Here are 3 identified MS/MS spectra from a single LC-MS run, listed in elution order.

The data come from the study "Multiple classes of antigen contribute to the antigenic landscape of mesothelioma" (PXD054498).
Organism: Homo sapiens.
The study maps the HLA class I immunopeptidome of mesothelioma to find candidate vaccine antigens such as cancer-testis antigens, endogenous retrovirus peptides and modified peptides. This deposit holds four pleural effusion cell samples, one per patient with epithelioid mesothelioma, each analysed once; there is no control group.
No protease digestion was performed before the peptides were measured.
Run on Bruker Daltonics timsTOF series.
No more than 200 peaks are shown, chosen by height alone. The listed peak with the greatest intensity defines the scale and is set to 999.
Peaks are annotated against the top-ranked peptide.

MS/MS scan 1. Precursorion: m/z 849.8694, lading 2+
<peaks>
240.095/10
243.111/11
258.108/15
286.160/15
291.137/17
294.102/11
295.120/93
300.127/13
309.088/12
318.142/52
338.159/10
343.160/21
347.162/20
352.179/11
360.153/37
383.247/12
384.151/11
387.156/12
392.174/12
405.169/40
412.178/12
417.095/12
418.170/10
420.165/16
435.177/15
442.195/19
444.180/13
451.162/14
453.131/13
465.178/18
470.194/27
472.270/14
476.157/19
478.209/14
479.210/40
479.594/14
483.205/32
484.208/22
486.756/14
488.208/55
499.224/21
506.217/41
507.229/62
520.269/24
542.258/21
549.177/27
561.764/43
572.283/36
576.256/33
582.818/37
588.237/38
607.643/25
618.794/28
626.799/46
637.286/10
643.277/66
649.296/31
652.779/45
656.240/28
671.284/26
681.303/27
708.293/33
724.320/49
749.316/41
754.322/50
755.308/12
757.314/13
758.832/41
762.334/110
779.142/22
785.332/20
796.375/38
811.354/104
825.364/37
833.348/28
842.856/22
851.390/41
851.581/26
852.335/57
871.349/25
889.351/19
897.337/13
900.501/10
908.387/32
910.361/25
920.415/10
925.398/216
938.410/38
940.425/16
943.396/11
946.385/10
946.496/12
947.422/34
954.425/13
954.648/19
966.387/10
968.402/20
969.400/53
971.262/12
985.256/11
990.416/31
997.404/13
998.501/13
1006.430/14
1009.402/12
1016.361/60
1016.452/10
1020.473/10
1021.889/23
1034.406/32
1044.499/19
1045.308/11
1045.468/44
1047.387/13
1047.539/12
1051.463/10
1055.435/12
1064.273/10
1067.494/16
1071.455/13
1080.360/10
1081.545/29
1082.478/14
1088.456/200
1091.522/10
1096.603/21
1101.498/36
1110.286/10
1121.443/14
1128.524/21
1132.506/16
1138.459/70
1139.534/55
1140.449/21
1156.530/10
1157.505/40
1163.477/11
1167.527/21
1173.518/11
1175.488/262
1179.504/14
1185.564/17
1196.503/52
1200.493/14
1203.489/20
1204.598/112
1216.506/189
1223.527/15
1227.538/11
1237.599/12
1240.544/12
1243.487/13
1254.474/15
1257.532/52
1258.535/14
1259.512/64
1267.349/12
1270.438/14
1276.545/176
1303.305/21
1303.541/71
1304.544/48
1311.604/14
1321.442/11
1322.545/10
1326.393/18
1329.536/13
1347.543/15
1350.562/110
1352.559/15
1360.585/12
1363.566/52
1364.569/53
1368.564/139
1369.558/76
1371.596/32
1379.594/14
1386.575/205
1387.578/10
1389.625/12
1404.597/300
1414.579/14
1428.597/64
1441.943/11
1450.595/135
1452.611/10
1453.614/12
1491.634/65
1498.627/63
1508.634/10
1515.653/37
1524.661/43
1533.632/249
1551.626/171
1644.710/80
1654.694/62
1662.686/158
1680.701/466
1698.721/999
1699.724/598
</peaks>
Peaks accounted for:
1698.721  parent
1699.724  parent M+1
1404.597  b13
1175.488  y10
1533.632  b14-H2O
925.398  y8
1386.575  b13-H2O
1088.456  y9
1216.506  b11
1276.545  y11
1450.595  y13
811.354  y7
295.120  y2
1303.541  b12
643.277  b12-H2O²⁺
1259.512  y11-NH3
1364.569  y12 M+1
1363.566  y12
318.142  b3-H2O
1304.544  b12 M+1
506.217  b5-H2O
405.169  b4-H2O
588.237  y10²⁺
1101.498  b10
483.205  y4
908.387  y8-NH3
871.349  b8-NH3
1387.578  b13-H2O M+1
Candidates, best first:
  FTSSTSYNRGDSTFE	0.90
Calculated mass: 1697.7169 Da
Precursor mass error: +4.3 ppm
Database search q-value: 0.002

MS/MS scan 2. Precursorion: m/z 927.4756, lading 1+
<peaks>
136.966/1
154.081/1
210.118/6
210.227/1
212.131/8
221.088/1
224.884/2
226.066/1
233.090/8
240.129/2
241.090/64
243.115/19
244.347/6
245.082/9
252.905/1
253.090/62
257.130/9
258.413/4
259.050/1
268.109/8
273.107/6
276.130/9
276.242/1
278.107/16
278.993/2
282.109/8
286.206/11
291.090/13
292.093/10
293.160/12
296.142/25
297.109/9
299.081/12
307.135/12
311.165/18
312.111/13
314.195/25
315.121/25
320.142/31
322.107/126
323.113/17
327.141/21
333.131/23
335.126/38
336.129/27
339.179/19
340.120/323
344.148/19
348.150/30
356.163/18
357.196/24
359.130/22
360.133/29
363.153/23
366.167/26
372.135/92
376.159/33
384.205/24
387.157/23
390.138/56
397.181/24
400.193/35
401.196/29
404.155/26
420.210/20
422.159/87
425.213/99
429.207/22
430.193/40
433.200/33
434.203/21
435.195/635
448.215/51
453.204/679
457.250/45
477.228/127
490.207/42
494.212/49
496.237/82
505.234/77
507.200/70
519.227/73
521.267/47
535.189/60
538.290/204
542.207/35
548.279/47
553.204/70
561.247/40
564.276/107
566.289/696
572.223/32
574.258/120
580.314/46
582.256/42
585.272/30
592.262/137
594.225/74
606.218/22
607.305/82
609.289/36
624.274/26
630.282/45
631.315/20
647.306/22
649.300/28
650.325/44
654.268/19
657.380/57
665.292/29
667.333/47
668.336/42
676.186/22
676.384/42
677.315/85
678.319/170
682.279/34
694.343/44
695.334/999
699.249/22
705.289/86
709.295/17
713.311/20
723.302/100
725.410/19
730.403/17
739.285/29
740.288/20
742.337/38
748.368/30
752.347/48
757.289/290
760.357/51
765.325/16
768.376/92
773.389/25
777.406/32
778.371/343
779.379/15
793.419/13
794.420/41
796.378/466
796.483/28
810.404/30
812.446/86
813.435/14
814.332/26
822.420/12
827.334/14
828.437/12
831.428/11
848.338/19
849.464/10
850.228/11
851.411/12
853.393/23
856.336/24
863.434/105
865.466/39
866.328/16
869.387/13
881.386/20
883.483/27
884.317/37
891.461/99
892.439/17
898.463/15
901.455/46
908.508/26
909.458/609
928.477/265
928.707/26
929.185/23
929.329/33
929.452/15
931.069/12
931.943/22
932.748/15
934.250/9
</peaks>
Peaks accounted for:
695.334  b6
566.289  b5
453.204  b4
435.195  b4-H2O
909.458  parent-H2O
796.378  b7
778.371  b7-H2O
340.120  b3
538.290  a5
425.213  a4
768.376  a7
812.446  y7
677.315  b6-H2O
253.090  b2
657.380  y6-H2O
667.333  a6
548.279  b5-H2O
457.250  y4-H2O
668.336  a6 M+1
794.420  y7-H2O
779.379  b7-H2O M+1
Candidates, best first:
  DHSIIETL	0.99
Calculated mass: 926.4709 Da
Precursor mass error: -2.8 ppm
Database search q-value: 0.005
Further peaks fit a co-eluting peptide: AVYGGGSMW (1+, m/z 927.40): b5 448.215, b6 505.234, b7 592.262, y6 594.225, b8 723.302, y7 757.289

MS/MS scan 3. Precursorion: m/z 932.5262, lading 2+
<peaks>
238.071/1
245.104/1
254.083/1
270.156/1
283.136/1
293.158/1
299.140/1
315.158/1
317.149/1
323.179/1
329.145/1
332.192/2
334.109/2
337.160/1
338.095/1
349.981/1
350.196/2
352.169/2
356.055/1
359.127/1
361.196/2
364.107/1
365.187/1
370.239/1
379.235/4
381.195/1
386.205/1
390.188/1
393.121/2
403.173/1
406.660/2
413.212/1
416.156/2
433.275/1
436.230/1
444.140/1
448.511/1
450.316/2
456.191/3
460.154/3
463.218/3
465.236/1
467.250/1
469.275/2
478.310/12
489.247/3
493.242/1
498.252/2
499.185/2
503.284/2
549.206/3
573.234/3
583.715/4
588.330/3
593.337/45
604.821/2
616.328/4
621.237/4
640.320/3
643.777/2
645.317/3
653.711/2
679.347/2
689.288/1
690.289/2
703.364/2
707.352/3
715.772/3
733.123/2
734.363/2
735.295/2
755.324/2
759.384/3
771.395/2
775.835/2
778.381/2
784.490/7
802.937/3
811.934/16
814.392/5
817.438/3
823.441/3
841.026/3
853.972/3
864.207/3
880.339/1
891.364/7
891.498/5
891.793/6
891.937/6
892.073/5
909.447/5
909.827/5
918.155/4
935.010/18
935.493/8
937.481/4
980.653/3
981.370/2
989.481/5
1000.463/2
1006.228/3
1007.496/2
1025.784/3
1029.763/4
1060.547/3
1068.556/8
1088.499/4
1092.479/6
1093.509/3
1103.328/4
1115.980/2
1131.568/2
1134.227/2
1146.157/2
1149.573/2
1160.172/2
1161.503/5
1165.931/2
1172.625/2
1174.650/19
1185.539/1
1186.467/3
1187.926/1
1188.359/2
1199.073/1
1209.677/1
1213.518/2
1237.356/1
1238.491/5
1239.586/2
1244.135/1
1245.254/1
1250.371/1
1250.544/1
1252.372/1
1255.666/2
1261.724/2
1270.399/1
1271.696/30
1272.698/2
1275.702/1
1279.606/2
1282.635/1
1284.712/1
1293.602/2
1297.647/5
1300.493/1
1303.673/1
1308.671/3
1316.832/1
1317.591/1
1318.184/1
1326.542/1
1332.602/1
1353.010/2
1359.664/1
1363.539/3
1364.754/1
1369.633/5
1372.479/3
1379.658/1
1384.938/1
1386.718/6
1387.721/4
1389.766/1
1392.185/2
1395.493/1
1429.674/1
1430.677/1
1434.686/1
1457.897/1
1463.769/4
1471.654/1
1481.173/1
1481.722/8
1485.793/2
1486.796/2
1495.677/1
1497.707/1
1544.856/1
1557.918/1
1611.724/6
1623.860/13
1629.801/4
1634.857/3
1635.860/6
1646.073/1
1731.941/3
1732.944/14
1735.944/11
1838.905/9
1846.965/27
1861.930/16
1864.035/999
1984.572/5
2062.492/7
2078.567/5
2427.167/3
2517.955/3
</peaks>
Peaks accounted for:
1864.035  parent
593.337  b5
1271.696  y11
1174.650  y10
811.934  y14²⁺
1732.944  b15
478.310  b4
1735.944  y15
784.490  y7
1386.718  y12
379.235  b3
1387.721  y12 M+1
802.937  y14-H2O²⁺
817.438  b14²⁺
1486.796  y13 M+1
450.316  a4
1272.698  y11 M+1
1485.793  y13
467.250  b8²⁺
Candidates, best first:
  KLHVDPENFRLLGNVL	0.90
Calculated mass: 1863.0367 Da
Precursor mass error: +0.6 ppm
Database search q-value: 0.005